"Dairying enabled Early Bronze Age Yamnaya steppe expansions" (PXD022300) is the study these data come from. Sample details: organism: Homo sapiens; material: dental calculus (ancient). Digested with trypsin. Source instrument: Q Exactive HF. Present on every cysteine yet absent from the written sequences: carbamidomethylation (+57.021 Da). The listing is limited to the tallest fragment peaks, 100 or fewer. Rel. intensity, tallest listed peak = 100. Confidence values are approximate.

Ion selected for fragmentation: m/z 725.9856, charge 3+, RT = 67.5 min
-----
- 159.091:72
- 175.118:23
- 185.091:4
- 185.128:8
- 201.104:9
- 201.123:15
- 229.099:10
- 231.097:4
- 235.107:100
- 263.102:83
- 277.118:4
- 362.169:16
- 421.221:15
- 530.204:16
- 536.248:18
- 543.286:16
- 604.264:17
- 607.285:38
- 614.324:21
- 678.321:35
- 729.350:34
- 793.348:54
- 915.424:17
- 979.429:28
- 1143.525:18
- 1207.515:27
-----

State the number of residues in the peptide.
Residues: 18.

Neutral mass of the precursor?
2174.935 Da, where the mass equals 3 times (m/z − 1.00728).

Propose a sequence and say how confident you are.
DFVTTEFEPMWDAADVM[+15.9949]R
Probability: 99%
Runners-up: n/a

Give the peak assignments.
159.091: immonium W, 175.118: y1, 201.104: internal PM-CO, 201.123: internal VT, 229.099: internal PM, 231.097: internal TE, 235.107: a2, 263.102: b2, 277.118: internal EF, 362.169: b3, 421.221: y3, 530.204: internal PMWD, 536.248: y4, 543.286: y5-CH4SO, 604.264: y10++, 607.285: y5, 614.324: y6-CH4SO, 678.321: y6, 729.350: y7-CH4SO, 793.348: y7, 915.424: y8-CH4SO, 979.429: y8, 1143.525: y10-CH4SO, 1207.515: y10

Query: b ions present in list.
b2 and b3.

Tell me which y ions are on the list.
y1, y3, y4, y5, y6, y7, y8 and y10.

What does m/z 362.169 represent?
Ion b3 is the peak at m/z 362.169: the first 3 residues (DFV), charge 1+.